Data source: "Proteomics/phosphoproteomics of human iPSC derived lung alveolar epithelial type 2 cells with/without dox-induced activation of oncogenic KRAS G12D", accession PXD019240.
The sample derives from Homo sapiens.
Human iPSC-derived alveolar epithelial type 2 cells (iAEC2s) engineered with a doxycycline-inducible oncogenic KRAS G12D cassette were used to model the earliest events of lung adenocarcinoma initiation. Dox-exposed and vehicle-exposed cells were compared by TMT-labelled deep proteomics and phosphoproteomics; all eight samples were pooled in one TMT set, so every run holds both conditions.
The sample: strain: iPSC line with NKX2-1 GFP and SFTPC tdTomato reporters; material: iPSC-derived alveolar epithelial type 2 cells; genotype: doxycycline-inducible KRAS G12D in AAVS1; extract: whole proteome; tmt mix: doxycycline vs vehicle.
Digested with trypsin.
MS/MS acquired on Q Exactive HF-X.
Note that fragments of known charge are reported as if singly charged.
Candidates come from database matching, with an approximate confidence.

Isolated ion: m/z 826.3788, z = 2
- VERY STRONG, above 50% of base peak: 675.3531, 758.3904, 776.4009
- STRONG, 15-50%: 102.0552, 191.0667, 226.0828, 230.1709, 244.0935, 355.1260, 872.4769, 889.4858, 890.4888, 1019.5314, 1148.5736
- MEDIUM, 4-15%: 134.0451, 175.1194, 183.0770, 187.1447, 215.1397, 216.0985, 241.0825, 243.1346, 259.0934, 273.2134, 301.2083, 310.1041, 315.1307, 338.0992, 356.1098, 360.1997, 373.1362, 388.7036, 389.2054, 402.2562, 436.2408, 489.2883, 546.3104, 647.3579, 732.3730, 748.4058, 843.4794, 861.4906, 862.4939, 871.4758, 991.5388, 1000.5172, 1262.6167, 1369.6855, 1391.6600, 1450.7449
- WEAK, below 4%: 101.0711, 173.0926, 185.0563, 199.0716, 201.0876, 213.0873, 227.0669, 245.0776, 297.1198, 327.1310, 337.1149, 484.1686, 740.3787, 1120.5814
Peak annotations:
134.05	y1 +D
191.07	y2 +G
301.21	b1 +(+229.16)-A
402.26	b2 +T
489.29	b3 +S
546.31	b4 +G
675.35	b5 +E
776.40	b6 +T
889.49	b7 +L
244.09	y3-H2O
373.14	y4-H2O
758.39	b6-H2O
871.48	b7-H2O
1000.52	b8-H2O
273.21	a1
647.36	a5
748.41	a6
861.49	a7
173.09	EA-CO internal
183.08	EA-H2O internal
187.14	TL-CO internal
201.09	EA internal
215.14	TL internal
241.08	EE-H2O internal
243.13	LE internal
259.09	EE internal
297.12	NEA-H2O internal
315.13	NEA internal
102.06	immonium E
230.17	cleaved tag
862.49	a7 13C
ID: (+229.16)-ATSGETLEENEAGD
Conf.: firm
Elemental formula: C63[13C]4H107N16[15N]O31; Monoisotopic mass: 1650.7423 Da; Backbone bonds with an ion: 9 of 13; Protein's organism: Homo sapiens; Neutral mass: 1650.743 Da; Specificity: one end was not made by the enzyme; Order taken from the database: E8-A12